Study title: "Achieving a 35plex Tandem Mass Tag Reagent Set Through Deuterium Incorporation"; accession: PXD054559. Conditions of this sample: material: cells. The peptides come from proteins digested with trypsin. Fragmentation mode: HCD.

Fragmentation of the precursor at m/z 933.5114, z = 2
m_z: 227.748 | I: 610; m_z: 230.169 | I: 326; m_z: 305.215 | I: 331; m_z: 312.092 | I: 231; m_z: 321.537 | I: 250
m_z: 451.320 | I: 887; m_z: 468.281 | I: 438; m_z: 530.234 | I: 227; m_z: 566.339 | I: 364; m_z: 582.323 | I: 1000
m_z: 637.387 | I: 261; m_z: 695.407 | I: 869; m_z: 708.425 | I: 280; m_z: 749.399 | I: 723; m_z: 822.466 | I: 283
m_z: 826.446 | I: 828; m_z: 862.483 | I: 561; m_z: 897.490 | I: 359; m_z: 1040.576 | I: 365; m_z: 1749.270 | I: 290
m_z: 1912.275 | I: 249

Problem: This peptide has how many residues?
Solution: It has 11 residues.

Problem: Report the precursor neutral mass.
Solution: First m/z − 1.00728, then × 2: 1865.008 Da.

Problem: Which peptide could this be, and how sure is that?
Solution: (tmtpro)-YNIMAFNAADK(tmtpro) 99%

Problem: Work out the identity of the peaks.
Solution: 451.320 [y1], 637.387 [y3], 708.425 [y4], 822.466 [y5], 1040.576 [y7], 468.281 [b1], 582.323 [b2], 695.407 [b3], 826.446 [b4], 897.490 [b5], 305.215 [intact tag]

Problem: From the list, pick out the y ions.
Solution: y1, y3, y4, y5 and y7.

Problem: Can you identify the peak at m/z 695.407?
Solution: The peak at m/z 695.407 comes from b3, that is, the first 3 residues (YNI), charge 1+.

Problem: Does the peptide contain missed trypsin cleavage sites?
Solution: No, none.

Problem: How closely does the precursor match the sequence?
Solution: The error is +4.3 ppm, given a calculated m/z of 933.5074.